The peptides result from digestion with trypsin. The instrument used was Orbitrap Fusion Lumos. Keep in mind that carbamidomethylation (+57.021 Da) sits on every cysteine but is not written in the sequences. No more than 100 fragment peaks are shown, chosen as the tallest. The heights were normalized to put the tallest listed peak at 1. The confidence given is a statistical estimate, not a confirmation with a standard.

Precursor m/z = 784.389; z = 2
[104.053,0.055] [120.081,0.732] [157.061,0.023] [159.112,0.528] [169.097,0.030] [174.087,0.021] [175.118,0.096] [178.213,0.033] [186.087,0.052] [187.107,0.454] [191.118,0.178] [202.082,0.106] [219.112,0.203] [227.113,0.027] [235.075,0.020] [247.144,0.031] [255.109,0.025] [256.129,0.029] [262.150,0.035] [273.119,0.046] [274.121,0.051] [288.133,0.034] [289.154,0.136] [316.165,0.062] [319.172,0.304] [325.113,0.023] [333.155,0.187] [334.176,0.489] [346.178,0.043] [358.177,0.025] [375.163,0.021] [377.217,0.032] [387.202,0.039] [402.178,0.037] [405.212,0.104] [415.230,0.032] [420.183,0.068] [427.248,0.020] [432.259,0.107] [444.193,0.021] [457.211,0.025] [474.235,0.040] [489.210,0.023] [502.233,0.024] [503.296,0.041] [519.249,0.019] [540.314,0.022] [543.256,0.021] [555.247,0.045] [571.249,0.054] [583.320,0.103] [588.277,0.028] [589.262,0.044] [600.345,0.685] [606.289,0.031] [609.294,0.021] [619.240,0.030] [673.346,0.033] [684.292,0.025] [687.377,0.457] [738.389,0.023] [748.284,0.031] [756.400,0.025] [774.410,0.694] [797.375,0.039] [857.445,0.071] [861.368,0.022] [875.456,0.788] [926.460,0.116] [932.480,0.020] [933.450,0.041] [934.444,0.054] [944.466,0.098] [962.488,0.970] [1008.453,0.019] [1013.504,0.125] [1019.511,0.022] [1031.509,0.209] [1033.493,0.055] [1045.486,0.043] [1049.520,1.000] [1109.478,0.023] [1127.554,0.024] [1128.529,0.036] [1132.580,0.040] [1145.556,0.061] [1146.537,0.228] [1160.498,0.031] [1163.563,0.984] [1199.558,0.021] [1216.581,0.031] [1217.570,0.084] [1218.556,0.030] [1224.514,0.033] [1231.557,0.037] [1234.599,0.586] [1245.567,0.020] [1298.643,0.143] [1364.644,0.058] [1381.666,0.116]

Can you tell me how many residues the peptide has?
It has 16 residues.

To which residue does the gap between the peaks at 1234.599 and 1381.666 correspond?
Peak-to-peak difference 147.067; matches phenylalanine (F), residue mass 147.068.

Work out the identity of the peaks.
175.118 -> y1 | 262.150 -> y2 | 319.172 -> y3 | 432.259 -> y4 | 503.296 -> y5 | 600.345 -> y6 | 687.377 -> y7 | 774.410 -> y8 | 875.456 -> y9 | 962.488 -> y10 | 1049.520 -> y11 | 1163.563 -> y12 | 1234.599 -> y13 | 1381.666 -> y14 | 187.107 -> b2 | 334.176 -> b3 | 405.212 -> b4 | 606.289 -> b6 | 415.230 -> y4-NH3 | 583.320 -> y6-NH3 | 756.400 -> y8-H2O | 857.445 -> y9-H2O | 1031.509 -> y11-H2O | 1145.556 -> y12-H2O | 1146.537 -> y12-NH3 | 1216.581 -> y13-H2O | 1217.570 -> y13-NH3 | 609.294 -> y13-NH3++ | 1364.644 -> y14-NH3 | 169.097 -> b2-H2O | 316.165 -> b3-H2O | 387.202 -> b4-H2O | 502.233 -> b5-NH3 | 588.277 -> b6-H2O | 589.262 -> b6-NH3 | 159.112 -> a2 | 377.217 -> a4 | 174.087 -> NS-CO internal | 186.087 -> AN internal | 191.118 -> FA-CO internal | 202.082 -> NS internal | 219.112 -> FA internal | 247.144 -> VF internal | 255.109 -> ANS-H2O internal | 256.129 -> SPA internal | 273.119 -> ANS internal | 333.155 -> FAN internal | 120.081 -> immonium F

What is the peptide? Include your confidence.
SVFANSSTSSPALGSR
Confidence in the match: 99%
Close rivals: n/a

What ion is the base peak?
m/z 1049.520: y11, the last 11 residues (SSTSSPALGSR), charge 1+.

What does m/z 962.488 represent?
m/z 962.488 is due to y10, that is, the last 10 residues (STSSPALGSR), charge 1+.

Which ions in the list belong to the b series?
b2, b3, b4 and b6.

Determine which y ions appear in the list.
y1, y2, y3, y4, y5, y6, y7, y8, y9, y10, y11, y12, y13 and y14.